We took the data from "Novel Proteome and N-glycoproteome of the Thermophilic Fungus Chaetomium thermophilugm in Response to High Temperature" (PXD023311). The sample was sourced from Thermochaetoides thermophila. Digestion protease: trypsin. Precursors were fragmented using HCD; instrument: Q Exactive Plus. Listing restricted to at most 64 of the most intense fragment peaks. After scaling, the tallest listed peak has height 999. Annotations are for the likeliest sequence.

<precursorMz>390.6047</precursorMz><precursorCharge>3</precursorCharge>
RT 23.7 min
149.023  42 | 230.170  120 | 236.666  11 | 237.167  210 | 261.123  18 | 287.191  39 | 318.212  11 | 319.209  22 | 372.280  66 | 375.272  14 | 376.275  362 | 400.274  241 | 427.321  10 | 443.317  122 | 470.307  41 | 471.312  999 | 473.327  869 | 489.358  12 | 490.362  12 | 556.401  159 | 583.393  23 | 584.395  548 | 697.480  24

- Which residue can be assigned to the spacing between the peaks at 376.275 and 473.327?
  Observed difference: 97.052. Matching residue: proline (P). Residue mass: 97.053.

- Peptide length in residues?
  Its length is 7 residues.

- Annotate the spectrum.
  230.170 = cleaved tag | 237.167 = y2++ | 287.191 = b1 | 372.280 = a2 | 376.275 = y1 | 400.274 = b2 | 443.317 = a3 | 471.312 = b3 | 473.327 = y2 | 556.401 = a4 | 584.395 = b4 | 697.480 = b5

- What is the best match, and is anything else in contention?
  [TMT6plex]-GLAIIPK[TMT6plex], confident

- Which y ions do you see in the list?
  y1 and y2.